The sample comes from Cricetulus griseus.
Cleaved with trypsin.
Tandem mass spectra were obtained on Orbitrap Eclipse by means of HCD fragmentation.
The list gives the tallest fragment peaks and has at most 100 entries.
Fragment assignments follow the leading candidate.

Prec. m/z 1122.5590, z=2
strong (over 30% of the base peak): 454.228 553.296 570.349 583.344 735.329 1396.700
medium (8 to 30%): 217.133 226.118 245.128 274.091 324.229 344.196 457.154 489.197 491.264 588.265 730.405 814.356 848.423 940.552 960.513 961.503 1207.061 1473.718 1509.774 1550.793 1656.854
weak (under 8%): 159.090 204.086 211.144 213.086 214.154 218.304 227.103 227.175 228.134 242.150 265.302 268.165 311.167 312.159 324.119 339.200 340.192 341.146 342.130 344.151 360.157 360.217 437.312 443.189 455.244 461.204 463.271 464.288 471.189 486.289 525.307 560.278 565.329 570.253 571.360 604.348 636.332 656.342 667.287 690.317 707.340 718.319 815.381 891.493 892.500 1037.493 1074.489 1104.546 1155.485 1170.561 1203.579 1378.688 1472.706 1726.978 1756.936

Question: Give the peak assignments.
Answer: 486.289 y4+ | 583.344 y5+ +P | 730.405 y6+ +F | 940.552 y8+ +PL | 1396.700 y12+ | 1509.774 y13+ +I | 1656.854 y14+ +F | 342.130 b3+ +EDP | 489.197 b4+ +F | 588.265 b5+ +V | 735.329 b6+ +F | 848.423 b7+ +I | 565.329 y5-H2O+ | 1378.688 y12-H2O+ | 324.119 b3-H2O+ | 471.189 b4-H2O+ | 570.253 b5-H2O+ | 461.204 a4+ | 707.340 a6+ | 211.144 internal IP | 213.086 internal DP | 217.133 internal PF-CO | 227.103 internal PE | 245.128 internal PF | 344.196 internal PFV | 360.157 internal DPF | 457.154 internal PEDD | 491.264 internal PFVF | 604.348 internal PFVFI

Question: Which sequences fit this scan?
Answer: {"EDPFVFIPEDDPLFPPIEK": "confident"}

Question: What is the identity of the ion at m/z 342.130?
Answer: m/z 342.130 is assigned as b3+, that is, the first 3 residues (EDP), charge 1+.

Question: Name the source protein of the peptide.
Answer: tRNA (cytosine(34)-C(5))-methyltransferase (Nsun2, A0A8C2LF44), residues 513 to 531; the same sequence is also encoded elsewhere (other genes: 1).

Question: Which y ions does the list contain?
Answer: y4, y5, y6, y8, y12, y13 and y14.